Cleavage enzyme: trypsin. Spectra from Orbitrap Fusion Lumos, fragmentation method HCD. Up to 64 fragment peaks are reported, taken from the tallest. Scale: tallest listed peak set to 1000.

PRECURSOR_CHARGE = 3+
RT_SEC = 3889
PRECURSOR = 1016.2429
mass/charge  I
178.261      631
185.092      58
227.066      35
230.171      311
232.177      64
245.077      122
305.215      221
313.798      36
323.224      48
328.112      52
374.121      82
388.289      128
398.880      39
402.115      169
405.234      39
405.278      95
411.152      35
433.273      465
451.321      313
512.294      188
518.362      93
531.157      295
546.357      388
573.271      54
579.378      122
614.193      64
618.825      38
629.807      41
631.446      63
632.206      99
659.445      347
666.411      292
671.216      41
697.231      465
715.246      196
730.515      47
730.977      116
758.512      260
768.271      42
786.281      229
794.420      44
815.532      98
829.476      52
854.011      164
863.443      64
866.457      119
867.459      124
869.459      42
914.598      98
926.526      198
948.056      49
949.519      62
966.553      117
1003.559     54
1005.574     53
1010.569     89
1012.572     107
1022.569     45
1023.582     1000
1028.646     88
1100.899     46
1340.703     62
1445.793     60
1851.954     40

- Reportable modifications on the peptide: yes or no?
  Yes, the peptide is modified: a TMTpro tag on the N-terminus, a TMTpro tag on K8 and a TMTpro tag on K19.

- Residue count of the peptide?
  Number of residues: 19.

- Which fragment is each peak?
  305.215 → cleaved tag
405.278 → a1
433.273 → b1
451.321 → y1
512.294 → y6++
518.362 → a2
546.357 → b2
573.271 → internal PPYSQ
579.378 → y2
618.825 → y8-NH3++
631.446 → a3
659.445 → b3
666.411 → y3
730.515 → a4
730.977 → b8++
758.512 → b4
815.532 → b5
829.476 → y4
854.011 → b10++
914.598 → b6
926.526 → y5
948.056 → b12++
1003.559 → b13-H2O++
1005.574 → y6-H2O
1010.569 → prec-NH3+++
1012.572 → b13++
1023.582 → y6
1028.646 → b7
1340.703 → y9

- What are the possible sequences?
  (tmtpro)-QLIVGVNK(tmtpro)MDSTEPPYSQK(tmtpro)
Estimated confidence: firm
Not ruled out: none in contention

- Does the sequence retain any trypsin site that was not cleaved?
  After K8; 1 in total.